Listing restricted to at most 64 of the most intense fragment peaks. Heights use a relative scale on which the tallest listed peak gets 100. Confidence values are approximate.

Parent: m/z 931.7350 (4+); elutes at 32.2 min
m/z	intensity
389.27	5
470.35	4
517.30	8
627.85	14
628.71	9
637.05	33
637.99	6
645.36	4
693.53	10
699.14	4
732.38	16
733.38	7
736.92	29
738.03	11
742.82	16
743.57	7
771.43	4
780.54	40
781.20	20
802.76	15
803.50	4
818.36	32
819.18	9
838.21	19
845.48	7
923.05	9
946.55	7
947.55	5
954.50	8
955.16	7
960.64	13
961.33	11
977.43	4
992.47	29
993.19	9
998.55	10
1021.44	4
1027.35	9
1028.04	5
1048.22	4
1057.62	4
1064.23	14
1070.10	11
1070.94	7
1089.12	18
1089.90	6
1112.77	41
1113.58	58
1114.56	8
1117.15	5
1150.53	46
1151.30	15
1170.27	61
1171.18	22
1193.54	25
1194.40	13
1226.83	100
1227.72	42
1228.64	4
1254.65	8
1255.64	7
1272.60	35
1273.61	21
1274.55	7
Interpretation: VISHAISEHVEDAGVHSGDATLILPTQTISQGAIEK [highly likely]
Share of listed intensity explained: 61%
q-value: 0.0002
Protein match: Carbamoyl-phosphate synthase [ammonia], mitochondrial (CPS1, A0A5F5PLR6)
Precursor neutral mass: 3722.911 Da
Residues the ladder does not order: V1-L22, P25-Q27
Assignments: 389.27: y3; 517.30: y5; 637.05: y12^2; 645.36: y6; 693.53: y13^2; 732.38: y7; 733.38: y7 M+1; 742.82: b22^3; 780.54: b23^3; 818.36: b24^3; 845.48: y8; 946.55: y9; 947.55: y9 M+1; 960.64: b28^3; 1027.35: b30^3; 1070.10: b31^3; 1089.12: b32^3; 1112.77: b33^3; 1113.58: b22^2; 1150.53: b34^3; 1170.27: b23^2; 1193.54: b35^3; 1226.83: b24^2; 1254.65: y12-H2O; 1272.60: y12; 1273.61: y12 M+1

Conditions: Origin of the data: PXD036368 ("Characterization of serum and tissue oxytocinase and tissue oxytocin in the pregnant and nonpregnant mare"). Derived from Equus caballus. Digestion enzyme: trypsin. Spectra were acquired on Orbitrap Fusion. Fragment tolerance: 0.5 m/z.